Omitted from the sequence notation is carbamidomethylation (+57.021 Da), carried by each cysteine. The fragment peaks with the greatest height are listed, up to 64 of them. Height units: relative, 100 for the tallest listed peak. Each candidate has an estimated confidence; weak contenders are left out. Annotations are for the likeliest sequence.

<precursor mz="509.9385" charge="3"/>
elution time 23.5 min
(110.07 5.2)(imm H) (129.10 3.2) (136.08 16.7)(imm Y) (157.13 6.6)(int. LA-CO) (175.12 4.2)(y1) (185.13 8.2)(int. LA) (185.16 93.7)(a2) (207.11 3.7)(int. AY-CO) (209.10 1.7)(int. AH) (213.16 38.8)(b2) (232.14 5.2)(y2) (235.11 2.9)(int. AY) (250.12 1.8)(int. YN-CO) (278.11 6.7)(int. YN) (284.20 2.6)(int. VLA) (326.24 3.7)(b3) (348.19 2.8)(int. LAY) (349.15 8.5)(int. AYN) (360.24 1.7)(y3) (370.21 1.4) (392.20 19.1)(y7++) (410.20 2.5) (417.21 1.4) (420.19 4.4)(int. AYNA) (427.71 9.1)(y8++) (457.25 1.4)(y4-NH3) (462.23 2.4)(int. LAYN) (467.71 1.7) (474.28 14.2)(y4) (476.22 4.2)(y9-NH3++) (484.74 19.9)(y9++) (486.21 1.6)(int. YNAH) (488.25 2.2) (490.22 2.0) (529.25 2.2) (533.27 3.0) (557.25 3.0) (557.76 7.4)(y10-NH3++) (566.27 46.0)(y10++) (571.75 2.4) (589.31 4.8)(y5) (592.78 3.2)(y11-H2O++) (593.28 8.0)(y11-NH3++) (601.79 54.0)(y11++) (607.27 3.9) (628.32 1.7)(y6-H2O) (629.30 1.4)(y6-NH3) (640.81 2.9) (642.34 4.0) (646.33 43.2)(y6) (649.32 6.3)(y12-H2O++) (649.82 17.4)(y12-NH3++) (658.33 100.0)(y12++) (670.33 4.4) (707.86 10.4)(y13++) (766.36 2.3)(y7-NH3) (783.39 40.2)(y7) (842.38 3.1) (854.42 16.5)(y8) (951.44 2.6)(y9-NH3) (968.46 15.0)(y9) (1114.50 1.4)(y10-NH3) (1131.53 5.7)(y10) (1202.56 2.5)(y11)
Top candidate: LVLAYNAHGDNKGR, 99%
Mods: none; Elemental formula: C66H106N22O20; Mass error: -1.1 ppm; Share of listed intensity explained: 94%; Bond coverage: 13 of 13; Measured neutral mass: 1526.794 Da; Order taken from the database: none

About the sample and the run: Sampled organism(s): Prevotella intermedia ATCC 25611 = DSM 20706. The sample: strain: ATCC 25611; medium: brain-heart infusion and tryptic soy broth with hemin, vitamin K and cysteine; time: 24 h growth. Protein digestion was performed with trypsin. Instrument of acquisition: Orbitrap Fusion Lumos.